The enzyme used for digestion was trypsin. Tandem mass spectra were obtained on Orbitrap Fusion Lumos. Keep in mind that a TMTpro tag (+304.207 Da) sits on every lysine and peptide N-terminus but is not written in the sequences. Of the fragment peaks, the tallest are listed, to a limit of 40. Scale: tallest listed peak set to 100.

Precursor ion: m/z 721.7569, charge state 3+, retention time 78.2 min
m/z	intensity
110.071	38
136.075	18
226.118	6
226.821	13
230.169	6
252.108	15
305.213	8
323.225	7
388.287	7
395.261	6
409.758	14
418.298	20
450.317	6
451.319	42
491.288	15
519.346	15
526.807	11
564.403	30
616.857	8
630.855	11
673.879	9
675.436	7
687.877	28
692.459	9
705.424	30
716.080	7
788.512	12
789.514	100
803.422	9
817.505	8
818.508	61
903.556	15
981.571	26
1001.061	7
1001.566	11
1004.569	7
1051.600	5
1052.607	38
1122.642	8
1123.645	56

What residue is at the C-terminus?
The residue is lysine (K).

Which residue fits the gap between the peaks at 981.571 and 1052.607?
The spacing of 71.036 matches alanine (A), whose residue mass is 71.037.

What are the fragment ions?
y1+ +K 451.319, y2+ +L 564.403, y3+ +Q 692.459, y4+ +P 789.514, y4++ 395.261, y5+ +N 903.556, b1+ +I 418.298, b2+ +T 519.346, b3+ +W 705.424, b4+ +L 818.508, b5+ +Y 981.571, b6+ +A 1052.607, b7+ +A 1123.645, b8++ +H 630.855, b9++ +N 687.877, y3-NH3+ 675.436, precursor-NH3+++ 716.080, int. PQ 226.118, int. HN 252.108, immonium H 110.071, immonium Y 136.075, tag ion 305.213

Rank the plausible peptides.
{"ITWLYAAHNPQLK": "near certain"}